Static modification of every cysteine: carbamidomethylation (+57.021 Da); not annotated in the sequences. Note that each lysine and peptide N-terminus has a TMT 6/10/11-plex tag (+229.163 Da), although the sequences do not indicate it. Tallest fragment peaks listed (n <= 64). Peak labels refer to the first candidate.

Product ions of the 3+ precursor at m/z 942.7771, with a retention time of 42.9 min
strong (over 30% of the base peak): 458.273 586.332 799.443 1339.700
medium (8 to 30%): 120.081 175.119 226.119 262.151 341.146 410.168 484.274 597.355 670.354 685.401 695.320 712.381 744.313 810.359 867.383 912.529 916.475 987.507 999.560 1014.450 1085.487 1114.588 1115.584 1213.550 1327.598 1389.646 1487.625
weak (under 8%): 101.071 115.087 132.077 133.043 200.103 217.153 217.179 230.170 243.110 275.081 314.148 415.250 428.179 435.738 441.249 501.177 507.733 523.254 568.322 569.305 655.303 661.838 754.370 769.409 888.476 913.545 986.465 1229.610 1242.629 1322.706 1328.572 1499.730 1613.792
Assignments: 175.119 [y1] | 262.151 [y2] | 458.273 [y4] | 586.332 [y5] | 685.401 [y6] | 799.443 [y7] | 912.529 [y8] | 999.560 [y9] | 1114.588 [y10] | 1339.700 [y12] | 670.354 [y12 2+] | 1499.730 [y13] | 415.250 [b2] | 810.359 [b5] | 867.383 [b6] | 1014.450 [b7] | 1085.487 [b8] | 1213.550 [b9] | 1327.598 [b10] | 1487.625 [b11] | 441.249 [y4-NH3] | 568.322 [y5-H2O] | 569.305 [y5-NH3] | 661.838 [y12-NH3 2+] | 484.274 [b3-H3PO4] | 597.355 [b4-H3PO4] | 712.381 [b5-H3PO4] | 769.409 [b6-H3PO4] | 916.475 [b7-H3PO4] | 987.507 [b8-H3PO4] | 1229.610 [b10-H3PO4] | 1389.646 [b11-H3PO4] | 200.103 [int(AQ)] | 226.119 [int(PQ)] | 243.110 [int(QN)] | 275.081 [int(NC)] | 314.148 [int(AQN)] | 341.146 [int(PQD)] | 428.179 [int(PQDS)] | 501.177 [int(CPQD)] | 655.303 [int(PQDSIN)] | 101.071 [immonium Q] | 120.081 [immonium F] | 133.043 [immonium C(cam)] | 230.170 [tag ion] | 1115.584 [y10 iso1]
Putative peptide: ANS[Phospho]LDGFAQNCPQDSINVQPVSR 0.98
PTMs: phosphorylation on S3 | Molecular formula: C112[13C]4H186N34[15N]O43PS | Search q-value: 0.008 | Protein match: A-kinase anchor protein SPHKAP (Sphkap, P0C6C0) | Order taken from the database: A1-N2, S3-D5, P12-Q13, P20-V21

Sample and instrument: The sample under study is from Rattus norvegicus. Sample details: material: adenohypophysis; multiplexed conditions: negative control and GnRH (gonadorelin) treated. Proteins were cut into peptides with trypsin. Fragment spectra were generated by HCD and measured on Q Exactive HF.